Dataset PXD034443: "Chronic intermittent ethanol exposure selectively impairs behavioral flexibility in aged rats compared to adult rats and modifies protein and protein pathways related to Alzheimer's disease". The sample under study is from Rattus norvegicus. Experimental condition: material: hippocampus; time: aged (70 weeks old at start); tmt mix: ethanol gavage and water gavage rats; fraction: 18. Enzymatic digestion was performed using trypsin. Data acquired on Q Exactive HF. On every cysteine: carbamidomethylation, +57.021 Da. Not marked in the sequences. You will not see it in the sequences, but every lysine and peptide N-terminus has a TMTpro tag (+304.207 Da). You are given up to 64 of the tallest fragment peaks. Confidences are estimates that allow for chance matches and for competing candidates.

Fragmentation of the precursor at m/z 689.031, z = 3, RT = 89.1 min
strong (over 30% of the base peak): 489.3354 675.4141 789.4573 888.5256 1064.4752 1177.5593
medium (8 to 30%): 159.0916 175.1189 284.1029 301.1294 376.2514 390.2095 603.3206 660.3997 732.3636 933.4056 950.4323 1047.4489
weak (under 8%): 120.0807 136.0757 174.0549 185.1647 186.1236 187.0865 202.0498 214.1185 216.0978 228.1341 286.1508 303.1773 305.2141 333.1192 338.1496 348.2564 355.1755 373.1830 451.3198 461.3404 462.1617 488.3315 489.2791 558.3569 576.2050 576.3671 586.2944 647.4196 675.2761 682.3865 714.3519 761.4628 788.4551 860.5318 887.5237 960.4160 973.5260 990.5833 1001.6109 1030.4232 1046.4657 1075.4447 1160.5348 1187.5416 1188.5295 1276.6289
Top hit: AIWNVINW(+31.99)ENVSQR
Assignment confidence: 0.90
Other contenders: none
Elemental formula: C86[13C]7H142N24[15N]2O27 | Monoisotopic mass: 2064.0713 Da | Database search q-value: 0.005 | Source protein: Superoxide dismutase [Mn], mitochondrial (Sod2, P07895) | Position in protein: 203-216 | Order taken from the database: none
Ions assigned:
159.09 → W immonium
175.12 → y1
186.12 → int. NV-CO
214.12 → int. NV
216.10 → int. SQ
228.13 → int. IN
286.15 → y2-NH3
301.13 → int. WN
303.18 → y2
305.21 → whole tag
333.12 → int. NW(+31.99)
348.26 → a1
373.18 → y3-NH3
376.25 → b1
390.21 → y3
461.34 → a2
462.16 → int. NW(+31.99)E
489.28 → y4
489.34 → b2
576.21 → int. NW(+31.99)EN
586.29 → y5-NH3
603.32 → y5
647.42 → a3
675.41 → b3
714.35 → y6-H2O
732.36 → y6
761.46 → a4
789.46 → b4
860.53 → a5
888.53 → b5
933.41 → y7-NH3
950.43 → y7
1001.61 → b6
1046.47 → y8-H2O
1047.45 → y8-NH3
1064.48 → y8
1160.53 → y9-NH3
1177.56 → y9
1276.63 → y10